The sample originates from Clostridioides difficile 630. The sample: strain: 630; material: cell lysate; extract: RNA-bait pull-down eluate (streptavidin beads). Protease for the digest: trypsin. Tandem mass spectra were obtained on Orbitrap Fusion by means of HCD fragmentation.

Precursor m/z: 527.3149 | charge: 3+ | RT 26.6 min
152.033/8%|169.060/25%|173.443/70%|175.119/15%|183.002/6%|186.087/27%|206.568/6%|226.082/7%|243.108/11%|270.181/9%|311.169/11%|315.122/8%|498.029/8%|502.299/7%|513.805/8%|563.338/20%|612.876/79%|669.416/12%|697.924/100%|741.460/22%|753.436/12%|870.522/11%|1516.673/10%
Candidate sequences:
* GQGIVVREPSVVAIR (prob. 0.99)
Precursor mass error: +1.5 ppm | Matched intensity: 71% | Protein match: Cell shape-determining protein MreB (mreB2, Q18B05) | Observed mass: 1578.923 Da
Peak identities: 169.060 = b(2)-17, 175.119 = y(1), 186.087 = b(2), 226.082 = b(3)-17, 243.108 = b(3), 270.181 = internal GIV, 513.805 = y(9)(2+), 563.338 = y(10)(2+), 612.876 = y(11)(2+), 669.416 = y(12)(2+), 697.924 = y(13)(2+), 741.460 = y(7), 753.436 = y(14)-17(2+)